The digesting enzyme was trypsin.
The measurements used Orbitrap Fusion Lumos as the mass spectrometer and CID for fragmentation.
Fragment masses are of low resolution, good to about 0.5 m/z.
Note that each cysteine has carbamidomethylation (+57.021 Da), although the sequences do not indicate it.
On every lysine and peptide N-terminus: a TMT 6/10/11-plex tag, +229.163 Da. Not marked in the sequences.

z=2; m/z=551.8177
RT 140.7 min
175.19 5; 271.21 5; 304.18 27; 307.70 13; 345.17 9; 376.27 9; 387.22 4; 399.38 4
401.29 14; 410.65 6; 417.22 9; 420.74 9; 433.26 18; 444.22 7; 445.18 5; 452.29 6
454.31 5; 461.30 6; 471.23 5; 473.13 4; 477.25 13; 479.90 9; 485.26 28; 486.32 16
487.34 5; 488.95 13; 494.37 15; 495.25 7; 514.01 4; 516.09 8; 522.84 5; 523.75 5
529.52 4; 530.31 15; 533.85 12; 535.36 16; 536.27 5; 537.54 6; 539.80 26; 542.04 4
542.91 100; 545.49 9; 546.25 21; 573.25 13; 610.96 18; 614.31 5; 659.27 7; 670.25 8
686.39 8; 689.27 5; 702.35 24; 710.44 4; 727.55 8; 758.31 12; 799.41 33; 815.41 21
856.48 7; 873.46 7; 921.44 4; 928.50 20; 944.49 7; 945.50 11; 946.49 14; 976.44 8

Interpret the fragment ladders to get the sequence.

Neutral mass 1101.621 Da (precursor m/z 551.8177, 2+).

The y ions, taken from the C-terminus, build up from water plus a proton (19.018):
y1 175.19: +156.17 = R
y3 401.29: +226.10 = a mass that would fit E + P, or L/I + L/I
y4 530.31: +129.02 = E
y5 659.27: +128.96 = E
y6 758.31: +99.04 = V
MH+ - last y ion: 344.32 = D with the terminal +229.16

Reading the b ions from the N-terminus, with a proton (1.007) as the start:
b1 345.17: +344.16 = D with the terminal +229.16
b2 444.22: +99.05 = V
b3 573.25: +129.03 = E
b4 702.35: +129.10 = E
b5 815.41: +113.06 = L/I
b6 928.50: +113.09 = L/I
Spacing between the final b ion and MH+ minus water: 156.12 = R

We match the spectrum to DVEELLR, calculated mass 1101.623 Da. These steps cannot tell L from I.

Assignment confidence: 99%
Matched peaks:
prec-18(2+) 542.91
b(4) 702.35
b(5) 815.41
b(6) 928.50
y(4) 530.31
y(3) 401.29
b(3) 573.25
y(6) 758.31
b(1) 345.17
b(2) 444.22
y(5) 659.27
y(2)-17 271.21
y(1) 175.19